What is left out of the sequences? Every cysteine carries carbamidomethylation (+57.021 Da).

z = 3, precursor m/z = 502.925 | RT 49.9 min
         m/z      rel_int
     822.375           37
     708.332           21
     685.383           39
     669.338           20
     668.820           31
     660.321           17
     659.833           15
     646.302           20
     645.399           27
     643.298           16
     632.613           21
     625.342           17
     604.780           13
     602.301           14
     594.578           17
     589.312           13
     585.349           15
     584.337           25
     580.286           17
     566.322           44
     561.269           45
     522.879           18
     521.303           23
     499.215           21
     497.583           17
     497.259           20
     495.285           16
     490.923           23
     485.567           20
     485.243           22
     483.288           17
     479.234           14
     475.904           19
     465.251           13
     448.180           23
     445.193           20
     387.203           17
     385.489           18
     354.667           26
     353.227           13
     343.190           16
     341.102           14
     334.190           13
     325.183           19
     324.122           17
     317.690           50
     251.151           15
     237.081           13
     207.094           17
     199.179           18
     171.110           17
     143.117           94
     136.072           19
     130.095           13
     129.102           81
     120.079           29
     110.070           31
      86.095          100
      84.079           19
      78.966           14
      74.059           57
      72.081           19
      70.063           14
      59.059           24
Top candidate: GIKPSTTNFLHEY - 0.99
Modifications: none; Formula: C69H103N17O21; Bonds covered: 8 of 12; Protein match: Mitochondrial glycoprotein (L484_009891, W9S1Z5); Residues: 224-236; Specificity: one end was not made by the enzyme; Order taken from the database: G1-I2, P4-S5, H11-Y13
Fragment annotation:
| m/z | ion |
|---|---|
| 70.063 | imm. P |
| 74.059 | imm. T |
| 86.095 | imm. L/I |
| 110.070 | imm. H |
| 120.079 | imm. F |
| 136.072 | imm. Y |
| 143.117 | a2 |
| 171.110 | b2 |
| 251.151 | LH internal |
| 334.190 | b7-H2O^2 |
| 343.190 | b7^2 |
| 354.667 | y5^2 |
| 448.180 | y3 |
| 483.288 | b5 |
| 561.269 | y4 |
| 566.322 | b6-H2O |
| 584.337 | b6 |
| 604.780 | y10^2 |
| 659.833 | y11-H2O^2 |
| 660.321 | y11-NH3^2 |
| 668.820 | y11^2 |
| 685.383 | b7 |
| 708.332 | y5 |
| 822.375 | y6 |

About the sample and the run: Sample origin: Morus alba. Conditions of this sample: material: suspension culture cells; extract: total protein, phenol extraction, tryptic digest. The peptides come from proteins digested with trypsin. MS/MS on 6550 iFunnel Q-TOF LC/MS, fragmentation by CID.